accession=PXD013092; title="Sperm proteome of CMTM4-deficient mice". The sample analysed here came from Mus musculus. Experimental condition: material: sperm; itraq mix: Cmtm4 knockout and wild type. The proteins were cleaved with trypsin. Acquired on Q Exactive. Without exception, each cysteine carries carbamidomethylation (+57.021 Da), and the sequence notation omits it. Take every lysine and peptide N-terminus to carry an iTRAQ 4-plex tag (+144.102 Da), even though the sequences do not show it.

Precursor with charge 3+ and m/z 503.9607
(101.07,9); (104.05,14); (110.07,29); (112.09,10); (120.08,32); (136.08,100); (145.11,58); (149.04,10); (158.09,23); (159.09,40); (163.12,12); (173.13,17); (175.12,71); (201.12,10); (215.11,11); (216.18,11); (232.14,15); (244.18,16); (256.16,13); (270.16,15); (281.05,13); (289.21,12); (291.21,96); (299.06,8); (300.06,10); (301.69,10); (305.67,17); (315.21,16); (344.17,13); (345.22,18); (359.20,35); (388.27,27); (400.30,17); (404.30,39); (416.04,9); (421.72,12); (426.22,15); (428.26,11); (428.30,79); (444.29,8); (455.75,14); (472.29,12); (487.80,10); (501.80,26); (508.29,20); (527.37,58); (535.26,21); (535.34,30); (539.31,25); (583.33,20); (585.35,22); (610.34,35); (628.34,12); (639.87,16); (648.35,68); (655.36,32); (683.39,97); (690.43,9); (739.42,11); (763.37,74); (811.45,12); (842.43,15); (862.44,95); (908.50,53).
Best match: SLTRPGVFYIGR, probability 99%
Modified residues: only the fixed ones
Monoisotopic mass: 1508.8585 Da
Source protein: Dynein axonemal intermediate chain 3 (Dnai3, B2RY71)
Location: 756-767
Taxon: Mus musculus
Identified fragments: {"175.12": "y1", "508.29": "y4", "655.36": "y5", "811.45": "y7", "908.50": "y8", "232.14": "b1", "345.22": "b2", "301.69": "b4(2+)", "428.26": "b7(2+)", "501.80": "b8(2+)", "583.33": "b9(2+)", "639.87": "b10(2+)", "158.09": "y1-17", "215.11": "y2-17", "585.35": "b4-17", "739.42": "b6-17", "112.09": "imm(R-17)", "120.08": "imm(F)", "136.08": "imm(Y)", "145.11": "cleaved tag"}